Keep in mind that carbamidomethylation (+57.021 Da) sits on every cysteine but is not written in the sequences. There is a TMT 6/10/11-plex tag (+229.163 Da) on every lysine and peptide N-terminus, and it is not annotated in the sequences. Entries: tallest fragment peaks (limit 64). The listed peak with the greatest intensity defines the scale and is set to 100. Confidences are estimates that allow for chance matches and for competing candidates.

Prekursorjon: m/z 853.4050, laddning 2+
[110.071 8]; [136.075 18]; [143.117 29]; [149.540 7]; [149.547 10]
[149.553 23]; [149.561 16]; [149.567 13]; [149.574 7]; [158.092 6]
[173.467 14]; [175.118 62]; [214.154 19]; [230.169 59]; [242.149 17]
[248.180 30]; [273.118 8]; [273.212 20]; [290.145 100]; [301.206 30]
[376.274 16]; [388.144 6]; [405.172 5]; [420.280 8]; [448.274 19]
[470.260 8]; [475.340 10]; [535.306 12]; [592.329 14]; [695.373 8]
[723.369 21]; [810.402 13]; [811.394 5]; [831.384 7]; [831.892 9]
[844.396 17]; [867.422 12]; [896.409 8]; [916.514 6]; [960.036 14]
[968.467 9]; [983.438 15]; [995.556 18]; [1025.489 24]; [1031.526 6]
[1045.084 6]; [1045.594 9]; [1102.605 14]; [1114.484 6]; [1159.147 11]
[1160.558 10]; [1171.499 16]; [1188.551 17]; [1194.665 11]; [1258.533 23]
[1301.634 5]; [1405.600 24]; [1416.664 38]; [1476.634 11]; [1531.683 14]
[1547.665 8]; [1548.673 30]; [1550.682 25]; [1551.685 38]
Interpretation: AFSGMSGTGYLDDR
Conf.: very strong
Formula: C70[13C]4H113N18[15N]O25S; Explained intensity: 59%; Bond coverage: 13 of 13; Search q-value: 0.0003; Taxon: Chaetomium thermophilum; Observed mass: 1704.795 Da
Peak annotations:
Imm-Y 136.075
y1-NH3 158.092
y1 175.118
tag ion 230.169
y2-NH3 273.118
a1 273.212
y2 290.145
b1 301.206
y3-NH3 388.144
y3 405.172
a2 420.280
b2 448.274
b3 535.306
b4 592.329
a5 695.373
b5 723.369
b6 810.402
precursor-H2O++ 844.396
b7 867.422
y8 896.409
b8 968.467
y9 983.438
b9 1025.489
y10 1114.484
a10 1160.558
y11 1171.499
b10 1188.551
y12 1258.533
b11 1301.634
y13 1405.600
b12 1416.664
b13 1531.683

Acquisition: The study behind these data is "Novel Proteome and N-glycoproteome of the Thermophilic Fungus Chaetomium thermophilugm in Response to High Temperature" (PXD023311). Taxonomy: Thermochaetoides thermophila. Protease: trypsin. The peptide ions were fragmented by HCD; the mass spectrometer was Q Exactive Plus.